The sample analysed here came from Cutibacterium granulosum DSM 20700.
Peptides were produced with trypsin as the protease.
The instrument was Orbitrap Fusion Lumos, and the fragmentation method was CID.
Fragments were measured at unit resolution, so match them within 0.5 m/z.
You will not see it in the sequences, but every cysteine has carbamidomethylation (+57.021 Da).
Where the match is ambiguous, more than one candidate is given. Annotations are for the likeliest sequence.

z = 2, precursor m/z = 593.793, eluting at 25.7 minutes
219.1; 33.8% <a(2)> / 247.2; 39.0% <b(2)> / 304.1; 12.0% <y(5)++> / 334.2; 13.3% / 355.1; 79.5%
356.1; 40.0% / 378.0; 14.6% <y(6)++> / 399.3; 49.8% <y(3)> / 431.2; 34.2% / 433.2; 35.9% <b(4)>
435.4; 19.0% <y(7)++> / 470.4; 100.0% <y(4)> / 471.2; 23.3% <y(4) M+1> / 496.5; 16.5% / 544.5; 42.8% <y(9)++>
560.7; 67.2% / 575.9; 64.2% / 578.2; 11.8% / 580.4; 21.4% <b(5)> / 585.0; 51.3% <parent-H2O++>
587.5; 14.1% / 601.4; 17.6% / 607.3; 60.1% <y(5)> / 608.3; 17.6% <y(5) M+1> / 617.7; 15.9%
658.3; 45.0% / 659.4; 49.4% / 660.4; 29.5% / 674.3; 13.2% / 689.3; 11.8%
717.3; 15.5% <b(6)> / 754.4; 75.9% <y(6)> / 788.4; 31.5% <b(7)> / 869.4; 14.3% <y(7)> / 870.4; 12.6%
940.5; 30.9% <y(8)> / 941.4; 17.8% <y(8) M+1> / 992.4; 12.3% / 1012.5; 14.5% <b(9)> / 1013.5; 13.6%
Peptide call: VFADFHASHR
Chance of being right: 0.99
Calculated monoisotopic mass: 1185.5679 Da
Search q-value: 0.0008
Precursor neutral mass: 1185.571 Da
Stretches of unproven order: S8-H9